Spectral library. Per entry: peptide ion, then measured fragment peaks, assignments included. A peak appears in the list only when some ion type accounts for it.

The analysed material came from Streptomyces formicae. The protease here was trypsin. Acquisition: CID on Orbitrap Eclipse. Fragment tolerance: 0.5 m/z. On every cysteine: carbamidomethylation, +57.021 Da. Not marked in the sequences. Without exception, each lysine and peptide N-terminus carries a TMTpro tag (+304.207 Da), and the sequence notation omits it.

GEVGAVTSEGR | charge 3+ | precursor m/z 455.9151
232.11	9	y2
275.09	10	y5++
324.68	18	y6++
359.69	30	b5++
361.16	17	y3
409.25	100	b6++
438.21	30	y9++
448.19	37	y4
449.25	6	y4 13C
449.89	34	precursor-H2O+++
491.26	6	b2
531.24	4	y5-H2O
549.27	89	y5
550.28	12	y5 13C
558.83	9	b9-H2O++
590.41	9	b3
596.32	3	b10++
647.42	19	b4
718.41	44	b5
817.45	5	b6
Confidence: 99%

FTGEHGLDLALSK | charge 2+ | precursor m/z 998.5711
451.29	29	y1
452.21	13	b1
538.29	31	y2
651.45	23	y3
722.54	25	y4 or y11++
739.40	27	b4
817.50	12	y5-H2O
835.56	88	y5
836.53	21	y5 13C
876.40	40	b5
877.41	27	b5 13C
933.59	18	b6 or y6-NH3
950.58	26	y6
989.54	33	precursor-H2O++
1045.58	25	y7-H2O
1046.50	32	b7
1120.71	37	y8
1161.58	100	b8
1162.64	21	b8 13C
1257.72	36	y9
1274.63	22	b9
1345.67	43	b10
1346.70	12	b10 13C
1443.81	20	y11
1458.75	49	b11
1527.79	16	b12-H2O or y12-NH3
1544.81	40	y12
Confidence: 99%

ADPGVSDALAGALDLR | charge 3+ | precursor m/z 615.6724
288.21	11	y2
385.20	10	y3-H2O
403.20	30	y3
404.17	6	y3 13C
509.24	55	b8++
516.38	24	y4
517.33	6	y4 13C
565.82	82	b9++
587.30	28	y5
600.78	10	y12++
644.43	100	y6
665.36	51	b12++
715.46	36	y7
716.42	10	y7 13C
721.90	44	b13++
744.41	15	b5
828.49	8	y8
Confidence: 99%

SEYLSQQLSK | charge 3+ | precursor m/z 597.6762
433.72	4	b5-H2O++
442.76	6	b5++
451.30	38	y1
454.22	3	y5++
497.73	11	y6++ or b6-H2O++
506.73	8	b6++
538.33	91	y2
539.27	16	y2 13C
570.78	49	b7++
618.33	3	b8-H2O++
627.34	100	b8++
633.39	3	y3-H2O
651.44	21	y3
652.39	5	y3 13C
670.90	47	b9++
684.34	5	b3
779.50	5	y4
797.45	18	b4
798.30	3	b4 13C
884.44	9	b5
885.41	2	b5 13C
1012.52	5	b6
1013.35	3	b6 13C
Confidence: 99%